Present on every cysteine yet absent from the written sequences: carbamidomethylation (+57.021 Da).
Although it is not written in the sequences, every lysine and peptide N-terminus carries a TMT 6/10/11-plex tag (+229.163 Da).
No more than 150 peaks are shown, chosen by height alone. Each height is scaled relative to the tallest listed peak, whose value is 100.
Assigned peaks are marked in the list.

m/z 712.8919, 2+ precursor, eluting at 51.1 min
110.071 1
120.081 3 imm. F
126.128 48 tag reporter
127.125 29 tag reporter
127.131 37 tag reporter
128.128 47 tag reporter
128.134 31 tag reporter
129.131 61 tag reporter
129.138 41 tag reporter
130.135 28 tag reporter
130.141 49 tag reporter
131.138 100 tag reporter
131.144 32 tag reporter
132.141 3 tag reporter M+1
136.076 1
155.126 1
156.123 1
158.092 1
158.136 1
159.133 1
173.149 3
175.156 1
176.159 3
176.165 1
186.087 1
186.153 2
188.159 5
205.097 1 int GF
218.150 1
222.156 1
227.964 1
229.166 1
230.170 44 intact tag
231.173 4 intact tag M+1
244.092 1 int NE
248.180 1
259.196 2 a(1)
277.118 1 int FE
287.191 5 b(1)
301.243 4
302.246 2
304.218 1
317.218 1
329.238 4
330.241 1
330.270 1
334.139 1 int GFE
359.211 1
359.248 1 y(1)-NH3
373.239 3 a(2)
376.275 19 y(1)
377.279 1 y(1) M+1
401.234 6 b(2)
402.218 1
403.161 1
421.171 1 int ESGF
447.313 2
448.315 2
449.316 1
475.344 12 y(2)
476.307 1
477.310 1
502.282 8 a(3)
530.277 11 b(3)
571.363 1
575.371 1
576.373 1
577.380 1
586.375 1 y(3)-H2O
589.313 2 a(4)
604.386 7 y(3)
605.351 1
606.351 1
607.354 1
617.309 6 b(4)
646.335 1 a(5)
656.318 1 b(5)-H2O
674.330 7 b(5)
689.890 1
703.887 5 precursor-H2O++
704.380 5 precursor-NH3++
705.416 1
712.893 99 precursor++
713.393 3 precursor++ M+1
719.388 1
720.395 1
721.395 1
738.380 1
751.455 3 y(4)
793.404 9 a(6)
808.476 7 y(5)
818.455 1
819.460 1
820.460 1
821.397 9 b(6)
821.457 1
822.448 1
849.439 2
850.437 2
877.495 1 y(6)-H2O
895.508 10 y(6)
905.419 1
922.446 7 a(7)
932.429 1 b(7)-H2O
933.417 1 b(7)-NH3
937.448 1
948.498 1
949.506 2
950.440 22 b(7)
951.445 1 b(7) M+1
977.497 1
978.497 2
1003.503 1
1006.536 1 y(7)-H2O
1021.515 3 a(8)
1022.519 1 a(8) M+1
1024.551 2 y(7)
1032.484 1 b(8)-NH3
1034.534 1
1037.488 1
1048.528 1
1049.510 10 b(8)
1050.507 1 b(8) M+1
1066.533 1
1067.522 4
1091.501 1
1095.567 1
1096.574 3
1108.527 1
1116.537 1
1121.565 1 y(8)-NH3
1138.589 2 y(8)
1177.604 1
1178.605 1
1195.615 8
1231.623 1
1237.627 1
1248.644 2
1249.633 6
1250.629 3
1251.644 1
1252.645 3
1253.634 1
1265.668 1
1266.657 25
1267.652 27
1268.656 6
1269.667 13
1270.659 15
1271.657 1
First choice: GNESGFEVK
Confidence: 0.99
Modifications: only the fixed ones | Formula: C57[13C]8H103N13[15N]2O20 | Theoretical neutral mass: 1423.7713 Da | Precursor mass error: -1.4 ppm | Share of listed intensity explained: 81% | Cleavages seen: 8 of 8 | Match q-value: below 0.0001 | Protein: GH01576p (msk, Q86NK4) | Position in protein: 923-931 | Protein's organism: Drosophila melanogaster

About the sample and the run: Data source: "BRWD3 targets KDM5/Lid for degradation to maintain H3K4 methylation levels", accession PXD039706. The origin of the sample is Drosophila melanogaster. Experimental condition: material: embryos; time: 18-24 h after egg laying; extract: anti-HA immunoprecipitation; mixed conditions: BRWD3-HA IP and Oregon-R control IP, 3 replicates each. The proteins had been digested by trypsin. Instrument: Orbitrap Fusion; fragmentation: HCD.